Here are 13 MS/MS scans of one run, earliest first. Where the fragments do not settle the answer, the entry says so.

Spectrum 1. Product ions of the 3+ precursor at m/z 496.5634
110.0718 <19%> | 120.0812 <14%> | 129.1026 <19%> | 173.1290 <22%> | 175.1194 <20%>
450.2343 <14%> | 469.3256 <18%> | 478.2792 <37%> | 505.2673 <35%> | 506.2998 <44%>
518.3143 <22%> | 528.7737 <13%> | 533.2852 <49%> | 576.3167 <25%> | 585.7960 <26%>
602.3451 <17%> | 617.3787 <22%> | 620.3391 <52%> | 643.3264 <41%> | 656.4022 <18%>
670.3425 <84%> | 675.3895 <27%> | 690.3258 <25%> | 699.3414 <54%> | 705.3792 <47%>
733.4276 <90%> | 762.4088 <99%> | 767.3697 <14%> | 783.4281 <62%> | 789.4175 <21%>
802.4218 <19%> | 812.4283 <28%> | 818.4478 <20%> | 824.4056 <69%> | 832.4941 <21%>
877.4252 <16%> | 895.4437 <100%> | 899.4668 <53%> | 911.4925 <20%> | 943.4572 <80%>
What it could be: none found
Precursor neutral mass: 1486.668 Da

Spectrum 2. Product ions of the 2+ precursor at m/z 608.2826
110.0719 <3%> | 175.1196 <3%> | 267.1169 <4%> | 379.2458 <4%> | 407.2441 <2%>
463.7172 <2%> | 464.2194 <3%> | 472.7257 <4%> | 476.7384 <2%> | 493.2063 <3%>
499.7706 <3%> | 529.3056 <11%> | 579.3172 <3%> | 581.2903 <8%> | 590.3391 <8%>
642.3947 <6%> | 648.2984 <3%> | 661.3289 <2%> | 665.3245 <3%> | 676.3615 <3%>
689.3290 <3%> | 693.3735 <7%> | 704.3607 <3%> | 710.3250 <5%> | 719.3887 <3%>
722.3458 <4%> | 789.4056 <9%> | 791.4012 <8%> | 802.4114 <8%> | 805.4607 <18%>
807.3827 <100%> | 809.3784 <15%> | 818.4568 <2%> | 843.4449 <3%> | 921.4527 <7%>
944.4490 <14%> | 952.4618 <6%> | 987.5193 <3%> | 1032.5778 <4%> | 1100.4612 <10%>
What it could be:
  MYMNFPVDAK [60%]
Precursor neutral mass: 1214.551 Da
Peaks accounted for: {"267.1169": "a2", "529.3056": "y5", "676.3615": "y6", "921.4527": "y8"}

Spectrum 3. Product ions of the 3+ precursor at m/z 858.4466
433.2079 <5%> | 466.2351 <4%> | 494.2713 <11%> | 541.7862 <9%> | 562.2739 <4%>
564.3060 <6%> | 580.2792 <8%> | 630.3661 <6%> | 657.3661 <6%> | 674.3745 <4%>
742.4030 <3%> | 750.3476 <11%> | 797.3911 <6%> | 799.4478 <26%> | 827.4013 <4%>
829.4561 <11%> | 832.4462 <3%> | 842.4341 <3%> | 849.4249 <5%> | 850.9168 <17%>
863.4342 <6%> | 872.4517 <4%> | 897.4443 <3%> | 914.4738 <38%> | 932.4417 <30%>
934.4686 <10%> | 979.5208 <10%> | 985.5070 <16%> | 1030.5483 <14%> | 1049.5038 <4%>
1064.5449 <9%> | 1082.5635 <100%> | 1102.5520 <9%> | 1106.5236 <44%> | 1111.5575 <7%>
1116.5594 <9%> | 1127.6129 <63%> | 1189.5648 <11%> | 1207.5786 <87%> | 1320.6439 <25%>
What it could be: no peptide assigned
Precursor neutral mass: 2572.318 Da

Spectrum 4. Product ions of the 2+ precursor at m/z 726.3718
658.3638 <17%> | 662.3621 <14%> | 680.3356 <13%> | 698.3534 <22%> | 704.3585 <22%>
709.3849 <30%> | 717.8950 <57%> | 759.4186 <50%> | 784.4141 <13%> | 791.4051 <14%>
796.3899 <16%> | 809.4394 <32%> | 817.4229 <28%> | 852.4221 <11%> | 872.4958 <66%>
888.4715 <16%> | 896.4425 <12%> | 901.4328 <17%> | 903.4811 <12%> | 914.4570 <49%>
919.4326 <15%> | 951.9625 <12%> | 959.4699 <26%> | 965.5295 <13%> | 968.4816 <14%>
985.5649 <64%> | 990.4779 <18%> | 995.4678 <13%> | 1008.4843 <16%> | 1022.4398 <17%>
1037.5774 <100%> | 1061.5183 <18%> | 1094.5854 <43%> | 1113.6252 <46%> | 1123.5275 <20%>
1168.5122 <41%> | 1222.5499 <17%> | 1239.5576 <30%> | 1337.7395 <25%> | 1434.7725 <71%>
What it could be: not identified
Precursor neutral mass: 1450.729 Da

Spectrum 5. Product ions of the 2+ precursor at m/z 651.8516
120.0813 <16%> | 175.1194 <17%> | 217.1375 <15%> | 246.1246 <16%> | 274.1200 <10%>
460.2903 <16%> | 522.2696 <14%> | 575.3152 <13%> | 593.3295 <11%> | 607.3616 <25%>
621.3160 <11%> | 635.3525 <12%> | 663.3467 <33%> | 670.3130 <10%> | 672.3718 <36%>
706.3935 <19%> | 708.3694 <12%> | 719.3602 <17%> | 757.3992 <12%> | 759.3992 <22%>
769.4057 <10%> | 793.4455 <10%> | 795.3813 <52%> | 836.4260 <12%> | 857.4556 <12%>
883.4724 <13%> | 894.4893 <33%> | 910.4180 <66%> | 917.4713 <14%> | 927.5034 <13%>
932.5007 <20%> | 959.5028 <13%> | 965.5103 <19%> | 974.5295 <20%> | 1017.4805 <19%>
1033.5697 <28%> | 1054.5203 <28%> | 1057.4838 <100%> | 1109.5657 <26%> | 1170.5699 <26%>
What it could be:
  KEYTLMKAYR [25%]
Precursor neutral mass: 1301.689 Da
Peaks accounted for: {"175.1194": "y1", "635.3525": "b5", "894.4893": "b7", "965.5103": "b8"}
Apparently also in the isolation window: KVTSVVFHPSQDLVFSASPDATIR/4 at m/z 651.10, with y4 460.2903, y5 575.3152, y6 672.3718, y7 759.3992, y9 917.4713

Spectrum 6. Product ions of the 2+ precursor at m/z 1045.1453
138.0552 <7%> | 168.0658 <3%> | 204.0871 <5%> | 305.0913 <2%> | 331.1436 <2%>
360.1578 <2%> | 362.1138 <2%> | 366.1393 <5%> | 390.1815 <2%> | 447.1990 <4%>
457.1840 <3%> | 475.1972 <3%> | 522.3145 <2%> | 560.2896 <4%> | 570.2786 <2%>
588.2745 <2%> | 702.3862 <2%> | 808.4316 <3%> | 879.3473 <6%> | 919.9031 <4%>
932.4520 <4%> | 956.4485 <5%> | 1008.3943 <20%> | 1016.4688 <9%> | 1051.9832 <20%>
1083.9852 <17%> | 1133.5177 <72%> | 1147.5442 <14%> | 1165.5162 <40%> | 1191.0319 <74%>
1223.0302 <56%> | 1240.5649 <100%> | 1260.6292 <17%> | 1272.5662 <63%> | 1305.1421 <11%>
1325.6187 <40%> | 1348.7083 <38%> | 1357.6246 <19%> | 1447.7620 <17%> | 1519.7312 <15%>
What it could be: unidentified
Precursor neutral mass: 2088.276 Da

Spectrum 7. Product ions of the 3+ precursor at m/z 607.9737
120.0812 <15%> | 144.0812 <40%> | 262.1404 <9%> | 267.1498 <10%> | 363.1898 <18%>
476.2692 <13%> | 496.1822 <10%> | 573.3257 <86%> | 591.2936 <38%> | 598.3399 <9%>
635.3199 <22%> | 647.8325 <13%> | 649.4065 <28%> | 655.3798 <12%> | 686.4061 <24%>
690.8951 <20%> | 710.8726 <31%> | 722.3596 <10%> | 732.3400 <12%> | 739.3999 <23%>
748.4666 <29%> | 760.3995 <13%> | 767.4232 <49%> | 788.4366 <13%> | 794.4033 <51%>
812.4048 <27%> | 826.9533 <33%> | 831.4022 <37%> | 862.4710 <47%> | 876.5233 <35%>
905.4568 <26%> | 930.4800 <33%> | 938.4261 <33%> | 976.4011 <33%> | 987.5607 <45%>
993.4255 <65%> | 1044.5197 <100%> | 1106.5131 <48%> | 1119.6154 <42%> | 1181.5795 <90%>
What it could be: no reliable match
Precursor neutral mass: 1820.899 Da

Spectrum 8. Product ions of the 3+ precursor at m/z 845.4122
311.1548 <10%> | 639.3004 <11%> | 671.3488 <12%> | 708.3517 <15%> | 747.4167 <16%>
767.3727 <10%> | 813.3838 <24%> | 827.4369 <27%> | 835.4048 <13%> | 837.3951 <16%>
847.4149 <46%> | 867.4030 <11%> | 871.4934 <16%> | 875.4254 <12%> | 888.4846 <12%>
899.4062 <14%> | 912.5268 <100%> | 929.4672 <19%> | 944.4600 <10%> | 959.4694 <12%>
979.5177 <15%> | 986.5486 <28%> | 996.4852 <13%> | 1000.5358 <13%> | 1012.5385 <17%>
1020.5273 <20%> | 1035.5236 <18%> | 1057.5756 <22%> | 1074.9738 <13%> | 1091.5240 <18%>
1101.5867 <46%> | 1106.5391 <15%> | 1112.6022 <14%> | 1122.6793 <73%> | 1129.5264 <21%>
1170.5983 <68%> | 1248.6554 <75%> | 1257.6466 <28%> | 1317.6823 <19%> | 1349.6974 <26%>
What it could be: no confident match
Precursor neutral mass: 2533.215 Da

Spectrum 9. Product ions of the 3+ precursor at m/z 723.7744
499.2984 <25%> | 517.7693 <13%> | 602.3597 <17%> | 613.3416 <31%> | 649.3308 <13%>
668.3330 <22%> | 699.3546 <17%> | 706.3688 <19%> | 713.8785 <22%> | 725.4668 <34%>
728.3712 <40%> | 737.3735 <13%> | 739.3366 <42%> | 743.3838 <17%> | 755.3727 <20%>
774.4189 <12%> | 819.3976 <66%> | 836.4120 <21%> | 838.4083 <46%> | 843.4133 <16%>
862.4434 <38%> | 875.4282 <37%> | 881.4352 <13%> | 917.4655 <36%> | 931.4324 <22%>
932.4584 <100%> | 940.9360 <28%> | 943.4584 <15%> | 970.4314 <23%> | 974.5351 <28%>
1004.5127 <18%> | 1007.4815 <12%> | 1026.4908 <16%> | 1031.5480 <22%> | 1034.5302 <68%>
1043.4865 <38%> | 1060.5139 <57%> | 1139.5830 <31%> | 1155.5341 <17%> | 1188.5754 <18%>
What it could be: not identified
Precursor neutral mass: 2168.301 Da
A peptide near this m/z would explain some peaks: GYAVNVFDIQQGFDNPQVR/3 at m/z 723.02, with y4 499.2984, y5 613.3416, y6 728.3712, y8 932.4584, y9 1060.5139, y10 1188.5754

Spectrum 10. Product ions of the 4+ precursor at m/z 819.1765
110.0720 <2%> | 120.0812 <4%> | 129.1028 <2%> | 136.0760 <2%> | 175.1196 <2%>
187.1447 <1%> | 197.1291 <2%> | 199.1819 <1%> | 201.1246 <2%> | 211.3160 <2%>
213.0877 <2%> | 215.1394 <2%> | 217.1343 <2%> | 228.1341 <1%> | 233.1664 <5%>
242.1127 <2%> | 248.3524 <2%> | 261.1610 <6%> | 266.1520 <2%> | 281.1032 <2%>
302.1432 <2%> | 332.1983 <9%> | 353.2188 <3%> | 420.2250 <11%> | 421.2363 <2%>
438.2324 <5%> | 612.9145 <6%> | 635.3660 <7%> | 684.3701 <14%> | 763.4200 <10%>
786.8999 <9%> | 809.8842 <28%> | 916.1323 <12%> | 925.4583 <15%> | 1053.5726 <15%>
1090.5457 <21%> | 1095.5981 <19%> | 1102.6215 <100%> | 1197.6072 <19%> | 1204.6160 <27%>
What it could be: none found
Precursor neutral mass: 3272.677 Da

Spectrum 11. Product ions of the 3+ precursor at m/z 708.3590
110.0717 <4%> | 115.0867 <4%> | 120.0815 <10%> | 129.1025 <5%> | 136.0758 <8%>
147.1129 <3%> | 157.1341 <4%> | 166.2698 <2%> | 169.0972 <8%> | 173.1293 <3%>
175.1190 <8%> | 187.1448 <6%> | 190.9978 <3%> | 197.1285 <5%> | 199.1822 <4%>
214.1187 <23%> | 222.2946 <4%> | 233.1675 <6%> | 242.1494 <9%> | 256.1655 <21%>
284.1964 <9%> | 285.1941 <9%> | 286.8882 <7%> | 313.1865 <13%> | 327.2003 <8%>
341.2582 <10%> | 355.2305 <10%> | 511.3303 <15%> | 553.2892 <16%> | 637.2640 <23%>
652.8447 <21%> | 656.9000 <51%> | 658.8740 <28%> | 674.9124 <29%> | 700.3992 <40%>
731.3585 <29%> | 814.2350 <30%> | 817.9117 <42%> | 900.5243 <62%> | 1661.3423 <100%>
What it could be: no confident match
Precursor neutral mass: 2122.055 Da

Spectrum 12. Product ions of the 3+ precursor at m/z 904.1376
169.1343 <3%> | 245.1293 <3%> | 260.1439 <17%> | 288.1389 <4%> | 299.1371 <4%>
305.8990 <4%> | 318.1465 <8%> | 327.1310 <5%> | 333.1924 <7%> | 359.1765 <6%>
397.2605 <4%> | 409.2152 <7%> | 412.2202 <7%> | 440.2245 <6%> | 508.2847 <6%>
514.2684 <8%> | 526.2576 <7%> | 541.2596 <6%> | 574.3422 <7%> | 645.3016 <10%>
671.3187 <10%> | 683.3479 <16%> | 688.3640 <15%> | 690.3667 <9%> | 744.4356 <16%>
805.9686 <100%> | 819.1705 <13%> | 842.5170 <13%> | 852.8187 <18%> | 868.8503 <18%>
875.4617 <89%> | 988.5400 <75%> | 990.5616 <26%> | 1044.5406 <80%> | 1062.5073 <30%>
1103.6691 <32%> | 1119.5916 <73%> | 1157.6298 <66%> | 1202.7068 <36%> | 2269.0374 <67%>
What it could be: no peptide assigned
Precursor neutral mass: 2709.391 Da

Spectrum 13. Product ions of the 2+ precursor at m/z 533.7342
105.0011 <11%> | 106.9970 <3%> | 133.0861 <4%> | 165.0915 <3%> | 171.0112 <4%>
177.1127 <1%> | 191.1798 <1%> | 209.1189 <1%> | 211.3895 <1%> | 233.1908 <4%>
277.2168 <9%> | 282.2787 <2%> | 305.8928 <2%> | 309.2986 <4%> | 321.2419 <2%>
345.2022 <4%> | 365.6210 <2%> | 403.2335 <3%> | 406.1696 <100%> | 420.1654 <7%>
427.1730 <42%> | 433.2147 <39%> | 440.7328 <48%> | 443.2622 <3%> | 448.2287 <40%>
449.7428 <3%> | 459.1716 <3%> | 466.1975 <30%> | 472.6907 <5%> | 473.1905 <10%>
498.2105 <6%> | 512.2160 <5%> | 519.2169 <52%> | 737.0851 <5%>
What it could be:
  YGPGSGDGGSGR [25%]
Precursor neutral mass: 1065.454 Da
Peaks accounted for: {"433.2147": "y5", "519.2169": "b6"}

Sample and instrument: Species in the dataset: Homo sapiens and Toxoplasma gondii RH. Recorded for this sample: strain: RH AP2XII-1 mAID / AP2XI-2 mAID; material: infected human foreskin fibroblast cells; genotype: AP2XII-1 and AP2XI-2 conditional double knockdown (auxin-inducible degron); treatment: indole-3-acetic acid (AP2 depletion); time: 48 h; medium: DMEM with 10% fetal bovine serum. The protease here was trypsin. MS instrument: Q Exactive HF.